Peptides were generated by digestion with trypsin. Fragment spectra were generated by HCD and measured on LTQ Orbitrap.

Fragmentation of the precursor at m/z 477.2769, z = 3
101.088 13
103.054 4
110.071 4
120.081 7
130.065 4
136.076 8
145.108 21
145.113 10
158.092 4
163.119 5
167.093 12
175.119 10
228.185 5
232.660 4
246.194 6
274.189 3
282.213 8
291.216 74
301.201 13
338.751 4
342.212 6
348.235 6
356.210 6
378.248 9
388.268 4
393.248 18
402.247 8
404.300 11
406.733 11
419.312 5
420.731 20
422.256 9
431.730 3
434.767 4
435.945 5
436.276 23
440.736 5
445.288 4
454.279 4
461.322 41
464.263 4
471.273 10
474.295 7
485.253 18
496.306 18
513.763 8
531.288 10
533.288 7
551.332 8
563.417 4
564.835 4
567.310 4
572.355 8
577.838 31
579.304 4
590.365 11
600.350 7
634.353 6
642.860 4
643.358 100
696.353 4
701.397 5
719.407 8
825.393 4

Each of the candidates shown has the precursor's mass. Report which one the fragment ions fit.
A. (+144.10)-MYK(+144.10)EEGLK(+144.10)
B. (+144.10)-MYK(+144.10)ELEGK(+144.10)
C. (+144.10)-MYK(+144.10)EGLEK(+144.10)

Select A ((+144.10)-MYK(+144.10)EEGLK(+144.10)). Matched b and y ion counts: 11 for A, 8 for B and 7 for C.

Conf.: 99%
Labelled peaks: y1 at 291.216, y3 at 461.322, y7^2 at 577.838, b4^2 at 420.731, y6^2 at 496.306, b5^2 at 485.253, y4 at 590.365, y2 at 404.300, precursor-H2O^3 at 471.273, internal K(+144.10)EE at 531.288, y4-H2O at 572.355, b6^2 at 513.763, y5 at 719.407, Imm-Y at 136.076, b3^2 at 356.210, y5-H2O at 701.397, y1-NH3 at 274.189